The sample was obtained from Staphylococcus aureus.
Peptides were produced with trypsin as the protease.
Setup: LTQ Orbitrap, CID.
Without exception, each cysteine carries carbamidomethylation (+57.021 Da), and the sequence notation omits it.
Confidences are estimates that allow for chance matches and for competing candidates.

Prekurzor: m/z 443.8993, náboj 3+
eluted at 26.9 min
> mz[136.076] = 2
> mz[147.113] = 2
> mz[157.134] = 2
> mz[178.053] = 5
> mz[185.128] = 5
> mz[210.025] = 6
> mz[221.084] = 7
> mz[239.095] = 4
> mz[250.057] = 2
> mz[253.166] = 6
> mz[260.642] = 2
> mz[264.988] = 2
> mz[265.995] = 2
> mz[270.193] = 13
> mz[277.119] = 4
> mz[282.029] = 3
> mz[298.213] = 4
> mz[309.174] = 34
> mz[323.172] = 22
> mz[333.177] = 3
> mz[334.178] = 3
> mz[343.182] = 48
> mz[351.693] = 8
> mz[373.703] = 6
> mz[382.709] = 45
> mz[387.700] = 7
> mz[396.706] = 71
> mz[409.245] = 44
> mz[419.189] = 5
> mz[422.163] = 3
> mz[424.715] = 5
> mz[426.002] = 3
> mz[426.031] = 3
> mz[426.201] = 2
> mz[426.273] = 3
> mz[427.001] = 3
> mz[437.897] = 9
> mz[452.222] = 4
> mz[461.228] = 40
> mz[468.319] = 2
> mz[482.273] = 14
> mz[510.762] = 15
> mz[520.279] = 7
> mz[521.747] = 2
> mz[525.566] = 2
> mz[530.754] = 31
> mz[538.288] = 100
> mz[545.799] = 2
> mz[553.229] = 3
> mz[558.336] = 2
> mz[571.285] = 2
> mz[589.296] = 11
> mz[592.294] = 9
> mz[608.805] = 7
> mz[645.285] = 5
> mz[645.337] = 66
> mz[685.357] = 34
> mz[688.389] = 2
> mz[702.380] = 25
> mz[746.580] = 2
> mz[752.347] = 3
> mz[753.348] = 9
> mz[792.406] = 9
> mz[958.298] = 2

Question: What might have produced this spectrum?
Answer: IRPDYFEVYK
Confidence: confident

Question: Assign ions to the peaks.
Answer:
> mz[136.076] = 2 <imm Y>
> mz[147.113] = 2 <y1>
> mz[157.134] = 2 <n/a>
> mz[178.053] = 5 <n/a>
> mz[185.128] = 5 <n/a>
> mz[210.025] = 6 <n/a>
> mz[221.084] = 7 <n/a>
> mz[239.095] = 4 <n/a>
> mz[250.057] = 2 <n/a>
> mz[253.166] = 6 <b2-NH3>
> mz[260.642] = 2 <y4-H2O^2>
> mz[264.988] = 2 <n/a>
> mz[265.995] = 2 <n/a>
> mz[270.193] = 13 <b2>
> mz[277.119] = 4 <internal FE>
> mz[282.029] = 3 <n/a>
> mz[298.213] = 4 <n/a>
> mz[309.174] = 34 <n/a>
> mz[323.172] = 22 <b5^2>
> mz[333.177] = 3 <n/a>
> mz[334.178] = 3 <y5-H2O^2>
> mz[343.182] = 48 <y5^2>
> mz[351.693] = 8 <n/a>
> mz[373.703] = 6 <n/a>
> mz[382.709] = 45 <n/a>
> mz[387.700] = 7 <b6-H2O^2>
> mz[396.706] = 71 <b6^2>
> mz[409.245] = 44 <y3>
> mz[419.189] = 5 <n/a>
> mz[422.163] = 3 <n/a>
> mz[424.715] = 5 <y6^2>
> mz[426.002] = 3 <n/a>
> mz[426.031] = 3 <n/a>
> mz[426.201] = 2 <n/a>
> mz[426.273] = 3 <n/a>
> mz[427.001] = 3 <n/a>
> mz[437.897] = 9 <parent-H2O^3>
> mz[452.222] = 4 <b7-H2O^2>
> mz[461.228] = 40 <b7^2>
> mz[468.319] = 2 <n/a>
> mz[482.273] = 14 <b4>
> mz[510.762] = 15 <b8^2>
> mz[520.279] = 7 <y4-H2O>
> mz[521.747] = 2 <y8-H2O^2>
> mz[525.566] = 2 <n/a>
> mz[530.754] = 31 <y8^2>
> mz[538.288] = 100 <y4>
> mz[545.799] = 2 <n/a>
> mz[553.229] = 3 <n/a>
> mz[558.336] = 2 <n/a>
> mz[571.285] = 2 <n/a>
> mz[589.296] = 11 <n/a>
> mz[592.294] = 9 <b9^2>
> mz[608.805] = 7 <y9^2>
> mz[645.285] = 5 <n/a>
> mz[645.337] = 66 <b5>
> mz[685.357] = 34 <y5>
> mz[688.389] = 2 <n/a>
> mz[702.380] = 25 <n/a>
> mz[746.580] = 2 <n/a>
> mz[752.347] = 3 <n/a>
> mz[753.348] = 9 <n/a>
> mz[792.406] = 9 <b6>
> mz[958.298] = 2 <n/a>